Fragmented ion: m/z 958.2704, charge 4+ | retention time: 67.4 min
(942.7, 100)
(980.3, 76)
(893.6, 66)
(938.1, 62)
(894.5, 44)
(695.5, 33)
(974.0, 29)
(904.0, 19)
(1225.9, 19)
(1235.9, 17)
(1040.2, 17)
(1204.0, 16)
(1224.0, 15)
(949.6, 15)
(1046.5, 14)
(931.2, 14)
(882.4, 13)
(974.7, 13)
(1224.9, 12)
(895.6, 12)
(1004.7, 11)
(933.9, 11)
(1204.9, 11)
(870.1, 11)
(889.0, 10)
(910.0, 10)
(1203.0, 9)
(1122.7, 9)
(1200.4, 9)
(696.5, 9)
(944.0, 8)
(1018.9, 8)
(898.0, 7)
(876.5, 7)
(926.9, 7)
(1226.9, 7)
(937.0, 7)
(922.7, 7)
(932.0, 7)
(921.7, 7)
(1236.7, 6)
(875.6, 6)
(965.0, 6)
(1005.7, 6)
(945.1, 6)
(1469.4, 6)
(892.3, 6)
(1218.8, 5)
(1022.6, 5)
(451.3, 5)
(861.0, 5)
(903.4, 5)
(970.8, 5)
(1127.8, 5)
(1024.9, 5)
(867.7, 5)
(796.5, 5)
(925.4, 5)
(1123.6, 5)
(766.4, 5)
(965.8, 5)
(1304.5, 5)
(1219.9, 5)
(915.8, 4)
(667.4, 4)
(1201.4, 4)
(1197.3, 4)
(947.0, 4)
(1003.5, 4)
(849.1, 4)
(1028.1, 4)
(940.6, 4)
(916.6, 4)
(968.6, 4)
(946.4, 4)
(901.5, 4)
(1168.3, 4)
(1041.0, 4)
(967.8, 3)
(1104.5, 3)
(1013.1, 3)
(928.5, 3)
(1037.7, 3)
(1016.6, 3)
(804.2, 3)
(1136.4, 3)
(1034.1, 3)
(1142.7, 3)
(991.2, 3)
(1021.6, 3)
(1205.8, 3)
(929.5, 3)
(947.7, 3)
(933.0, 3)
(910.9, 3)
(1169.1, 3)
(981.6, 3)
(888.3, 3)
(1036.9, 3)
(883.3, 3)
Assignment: [TMTpro]-TNFVQPM[Oxidation]PGEGLR[Dimethyl]PSLPTQAHTTQPTPFK[TMTpro] - 45%; alternatively [TMTpro]-TNFVQPMP[Oxidation]GEGLR[Dimethyl]PSLPTQAHTTQPTPFK[TMTpro] - 35%
Observed mass: 3829.052 Da
Ion assignments for the leading candidate: y1 at 451.3 | b3 at 667.4 | y3 at 695.5 | y3 13C at 696.5 | b4 at 766.4 | y4 at 796.5 | b21³⁺ at 870.1 | y5-H2O at 875.6 | y5 at 893.6 | b14²⁺ at 937.0 | b6-NH3 at 974.7 | y6-NH3 at 1004.7 | y6-NH3 13C at 1005.7 | y6 at 1021.6 | y7 at 1122.7 | y7 13C at 1123.6 | b19²⁺ at 1200.4 | b20²⁺ at 1235.9

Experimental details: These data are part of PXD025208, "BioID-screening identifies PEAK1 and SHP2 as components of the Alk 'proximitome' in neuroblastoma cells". Organism of origin: Homo sapiens. Sample details: strain: neuroblastoma cell line expressing inducible ALK-BirA*; material: cells; extract: streptavidin pull-down of biotinylated proteins. Protease used: trypsin. For these measurements the instrument was Orbitrap Fusion Lumos and fragmentation was done by CID. Fragment tolerance: 0.5 m/z.